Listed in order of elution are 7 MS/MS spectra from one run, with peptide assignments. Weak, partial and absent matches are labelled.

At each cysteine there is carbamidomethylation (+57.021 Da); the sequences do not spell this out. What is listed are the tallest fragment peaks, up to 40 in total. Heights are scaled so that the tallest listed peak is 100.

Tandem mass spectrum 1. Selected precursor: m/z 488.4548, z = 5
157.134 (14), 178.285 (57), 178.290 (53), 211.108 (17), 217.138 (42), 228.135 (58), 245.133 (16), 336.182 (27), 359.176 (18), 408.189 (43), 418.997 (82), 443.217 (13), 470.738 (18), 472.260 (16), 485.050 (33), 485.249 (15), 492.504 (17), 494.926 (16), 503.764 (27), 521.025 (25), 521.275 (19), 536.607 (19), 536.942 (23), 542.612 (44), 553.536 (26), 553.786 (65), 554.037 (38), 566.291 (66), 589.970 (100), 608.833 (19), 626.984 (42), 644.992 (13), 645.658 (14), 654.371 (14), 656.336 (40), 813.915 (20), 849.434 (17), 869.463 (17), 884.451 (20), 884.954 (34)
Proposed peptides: {"VQMLAQAAE(+14.02)EHPLHGGTGIAHTR": "weak, 45%", "VQMLAQAAEE(+14.02)HPLHGGTGIAHTR": "weak, 45%"}
Organism: Escherichia coli
Measured neutral mass: 2437.238 Da
Fragment annotation, assuming the first:
* 589.97 = y(17)^3
* 566.29 = y(16)^3
* 228.14 = b(2)
* 542.61 = y(15)^3
* 217.14 = internal-ML-CO
* 656.34 = y(19)^3
* 884.95 = y(17)^2 13C
* 485.05 = prec-NH3^5
* 336.18 = y(10)^3
* 503.76 = y(10)^2
* 813.92 = b(15)^2
* 884.45 = y(17)^2
* 608.83 = y(12)^2
* 359.18 = b(3)
* 211.11 = b(2)-NH3
* 869.46 = y(9)
* 472.26 = b(4)
* 245.13 = internal-ML
* 494.93 = y(14)^3
* 485.25 = prec-NH3^5 13C
* 654.37 = y(6)

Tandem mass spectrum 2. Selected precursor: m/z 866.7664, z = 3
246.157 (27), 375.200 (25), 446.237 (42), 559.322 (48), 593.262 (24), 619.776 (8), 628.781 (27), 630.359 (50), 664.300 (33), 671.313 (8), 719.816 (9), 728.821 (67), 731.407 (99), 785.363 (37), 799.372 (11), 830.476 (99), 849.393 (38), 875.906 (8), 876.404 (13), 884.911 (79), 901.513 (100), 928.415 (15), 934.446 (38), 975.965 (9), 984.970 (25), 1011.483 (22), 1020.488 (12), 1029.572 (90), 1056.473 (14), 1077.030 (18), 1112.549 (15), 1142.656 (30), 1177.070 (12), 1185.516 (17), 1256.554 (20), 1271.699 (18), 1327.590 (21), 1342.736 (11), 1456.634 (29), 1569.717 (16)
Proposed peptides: {"ERQEQQEQEAAELQAVTAIAE(+14.02)GR": "weak, 55%", "ERQEQQEQEAAELQAVTAIAEGR(+14.02)": "very weak, 35%"}
Organism: Escherichia coli
Measured neutral mass: 2597.277 Da
Fragment annotation, assuming the first:
* 901.51 = y(9)
* 731.41 = y(7)
* 830.48 = y(8)
* 1029.57 = y(10)
* 884.91 = b(15)^2
* 728.82 = b(12)^2
* 630.36 = y(6)
* 559.32 = y(5)
* 446.24 = y(4)
* 849.39 = b(14)^2
* 934.45 = b(16)^2
* 785.36 = b(13)^2
* 664.30 = b(11)^2
* 1142.66 = y(11)
* 1456.63 = b(12)
* 628.78 = b(10)^2
* 375.20 = y(3)
* 984.97 = b(17)^2
* 593.26 = b(9)^2
* 1011.48 = b(18)-H2O^2
* 1327.59 = b(11)
* 1256.55 = b(10)
* 1271.70 = y(12)
* 1077.03 = b(19)^2
* 1185.52 = b(9)
* 1569.72 = b(13)
* 1112.55 = b(20)^2
* 928.42 = b(7)
* 1056.47 = b(8)
* 876.40 = b(15)-NH3^2
* 1020.49 = b(18)^2
* 799.37 = b(6)
* 1342.74 = y(13)
* 719.82 = b(12)-H2O^2
* 975.97 = b(17)-H2O^2
* 875.91 = b(15)-H2O^2
* 671.31 = b(5)
* 619.78 = b(10)-H2O^2

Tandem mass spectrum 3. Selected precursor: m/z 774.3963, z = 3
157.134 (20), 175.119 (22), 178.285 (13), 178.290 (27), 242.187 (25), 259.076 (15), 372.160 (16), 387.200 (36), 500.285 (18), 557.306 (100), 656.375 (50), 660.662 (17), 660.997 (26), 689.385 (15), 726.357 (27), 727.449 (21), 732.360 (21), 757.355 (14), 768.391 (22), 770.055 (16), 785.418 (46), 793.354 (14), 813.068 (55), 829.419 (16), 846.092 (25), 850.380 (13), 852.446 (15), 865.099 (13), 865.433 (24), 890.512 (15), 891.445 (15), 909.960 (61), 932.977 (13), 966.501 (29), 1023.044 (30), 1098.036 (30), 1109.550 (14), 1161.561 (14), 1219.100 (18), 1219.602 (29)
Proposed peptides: {"EM(+15.99)LLDAMENPE(+14.02)KYPQLTIR": "very weak, 15%", "EM(+15.99)LLDAME(+14.02)NPEKYPQLTIR": "very weak, 15%"}
Measured neutral mass: 2320.167 Da
Fragment annotation, assuming the first:
* 909.96 = y(15)^2
* 1023.04 = y(17)^2
* 966.50 = y(16)^2
* 175.12 = y(1)
* 768.39 = prec-H2O^3
* 727.45 = y(6)
* 372.16 = b(3)-H2O
* 259.08 = b(2)-H2O
* 890.51 = y(7)
* 852.45 = y(14)^2

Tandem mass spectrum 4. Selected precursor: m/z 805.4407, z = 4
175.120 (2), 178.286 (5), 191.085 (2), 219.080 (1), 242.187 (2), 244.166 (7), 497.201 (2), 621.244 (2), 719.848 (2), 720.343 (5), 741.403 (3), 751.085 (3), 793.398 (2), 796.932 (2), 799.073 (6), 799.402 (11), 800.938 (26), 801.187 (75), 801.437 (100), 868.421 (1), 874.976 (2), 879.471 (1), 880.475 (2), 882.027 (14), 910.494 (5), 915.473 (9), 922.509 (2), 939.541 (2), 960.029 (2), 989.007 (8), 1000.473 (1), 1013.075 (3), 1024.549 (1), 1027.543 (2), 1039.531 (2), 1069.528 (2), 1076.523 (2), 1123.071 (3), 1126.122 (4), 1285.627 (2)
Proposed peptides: {"QPEVKEEKPEFDPILLRPVDDLE(+14.02)LTVR": "very weak, 15%", "QPEVKEEKPEFDPILLR(+14.02)PVDDLELTVR": "very weak, 5%", "QPEVKEEKPEFDPILLRPVD(+14.02)DLELTVR": "very weak, 5%", "QPEVKEEKPEFDPILLRPVDD(+14.02)LELTVR": "very weak, 5%"}
Measured neutral mass: 3217.734 Da
Fragment annotation, assuming the first:
* 801.44 = prec-NH3^4 13C
* 801.19 = prec-NH3^4
* 800.94 = prec-H2O^4
* 882.03 = y(15)^2
* 720.34 = b(12)-NH3^2
* 1126.12 = y(19)^2
* 751.09 = y(19)^3
* 1013.08 = y(17)^2
* 719.85 = b(12)-H2O^2
* 939.54 = y(16)^2
* 922.51 = y(23)^3
* 175.12 = y(1)

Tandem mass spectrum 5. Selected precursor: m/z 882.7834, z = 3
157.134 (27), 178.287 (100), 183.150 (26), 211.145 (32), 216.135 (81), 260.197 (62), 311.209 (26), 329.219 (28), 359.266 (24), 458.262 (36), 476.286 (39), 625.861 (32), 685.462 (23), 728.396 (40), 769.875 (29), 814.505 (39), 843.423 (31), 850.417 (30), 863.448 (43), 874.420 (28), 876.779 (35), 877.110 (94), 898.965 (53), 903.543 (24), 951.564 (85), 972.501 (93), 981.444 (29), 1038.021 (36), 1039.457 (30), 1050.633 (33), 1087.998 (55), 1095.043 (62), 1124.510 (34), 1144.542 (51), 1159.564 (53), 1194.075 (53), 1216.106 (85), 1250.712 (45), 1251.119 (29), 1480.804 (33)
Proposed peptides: {"SKLENMFANMTEGE(+14.02)VHEVNIVLK": "strong, 90%"}
Share of listed intensity explained: 76%
Bond coverage: 16 of 22
Organism: Escherichia coli
Measured neutral mass: 2645.328 Da
Residues whose order the peaks leave open: S1-K2, N9-M10, T11-E12, G13-E14, V18-N19, L22-K23
Fragment annotation:
* 877.11 = prec-NH3^3
* 972.50 = y(17)^2
* 1216.11 = y(21)^2
* 951.56 = y(8)
* 216.14 = b(2)
* 260.20 = y(2)
* 1095.04 = y(19)^2
* 1088.00 = b(19)^2
* 1159.56 = y(20)^2
* 898.97 = y(16)^2
* 1194.08 = b(21)^2
* 1144.54 = b(20)^2
* 1250.71 = y(11)
* 863.45 = y(15)^2
* 476.29 = y(8)^2
* 814.51 = y(7)
* 458.26 = b(4)
* 1038.02 = y(18)^2
* 876.78 = prec-H2O^3
* 1050.63 = y(9)
* 1480.80 = y(13)
* 625.86 = y(11)^2
* 850.42 = b(7)
* 981.44 = b(17)^2
* 329.22 = b(3)
* 311.21 = b(3)-H2O
* 359.27 = y(3)
* 685.46 = y(6)

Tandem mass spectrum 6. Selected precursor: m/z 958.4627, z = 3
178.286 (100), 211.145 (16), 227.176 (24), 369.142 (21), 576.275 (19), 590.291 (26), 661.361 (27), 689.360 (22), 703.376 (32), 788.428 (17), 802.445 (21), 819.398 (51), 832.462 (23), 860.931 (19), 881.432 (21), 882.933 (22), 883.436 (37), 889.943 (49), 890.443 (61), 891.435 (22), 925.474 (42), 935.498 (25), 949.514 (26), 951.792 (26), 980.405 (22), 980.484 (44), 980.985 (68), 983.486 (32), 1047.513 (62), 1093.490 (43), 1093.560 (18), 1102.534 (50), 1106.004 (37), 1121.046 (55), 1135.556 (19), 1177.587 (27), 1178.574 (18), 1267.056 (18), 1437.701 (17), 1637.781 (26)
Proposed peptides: {"EQEVYM(+15.99)GEIPLMTD(+14.02)NGTFVINGTER": "very weak, 30%"}
Measured neutral mass: 2872.366 Da
Fragment annotation:
* 890.44 = y(16)^2 13C
* 889.94 = y(16)^2
* 935.50 = y(8)
* 689.36 = y(6)
* 369.14 = b(3)-H2O
* 881.43 = y(16)-NH3^2
* 576.28 = y(5)
* 1093.56 = y(10)
* 1437.70 = y(13)
* 788.43 = y(7)

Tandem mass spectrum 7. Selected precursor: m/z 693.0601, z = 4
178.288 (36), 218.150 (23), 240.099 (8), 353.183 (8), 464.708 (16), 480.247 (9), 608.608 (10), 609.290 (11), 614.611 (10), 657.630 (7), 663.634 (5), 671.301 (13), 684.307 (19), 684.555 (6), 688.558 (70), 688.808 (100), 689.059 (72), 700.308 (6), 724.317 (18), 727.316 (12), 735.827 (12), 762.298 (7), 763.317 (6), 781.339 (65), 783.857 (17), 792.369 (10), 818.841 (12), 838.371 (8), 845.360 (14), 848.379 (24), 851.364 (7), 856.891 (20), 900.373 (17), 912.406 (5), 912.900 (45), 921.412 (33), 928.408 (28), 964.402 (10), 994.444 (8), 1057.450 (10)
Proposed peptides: {"QQILTEEQYLDALEEFGDEFDAK + a calcium ion in place of two protons (+37.947 Da) (site open)": "strong, 90%"}
Organism: Escherichia coli
Measured neutral mass: 2768.211 Da
Fragment annotation:
* 688.81 = prec-NH3^4
* 689.06 = prec-NH3^4 13C
* 688.56 = prec-H2O^4
* 781.34 = y(7)
* 928.41 = y(8)
* 218.15 = y(2)
* 724.32 = y(6)
* 900.37 = y(15)^2
* 464.71 = y(8)^2
* 818.84 = y(14)^2
* 609.29 = y(5)
* 1057.45 = y(9)
* 964.40 = y(16)^2
* 480.25 = y(4)
* 353.18 = b(3)-NH3
* 240.10 = b(2)-NH3
* 762.30 = y(13)^2

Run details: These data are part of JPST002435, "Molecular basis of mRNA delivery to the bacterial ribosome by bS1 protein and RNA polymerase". Biological source: Escherichia coli. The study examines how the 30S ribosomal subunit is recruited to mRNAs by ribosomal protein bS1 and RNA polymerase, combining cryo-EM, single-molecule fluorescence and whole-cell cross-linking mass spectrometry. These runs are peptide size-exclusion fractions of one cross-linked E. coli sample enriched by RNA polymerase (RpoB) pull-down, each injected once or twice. Sample conditions: fraction: peptide SEC fraction 7. Digestion protease: trypsin. The instrument was Orbitrap Fusion Lumos, and the fragmentation method was HCD.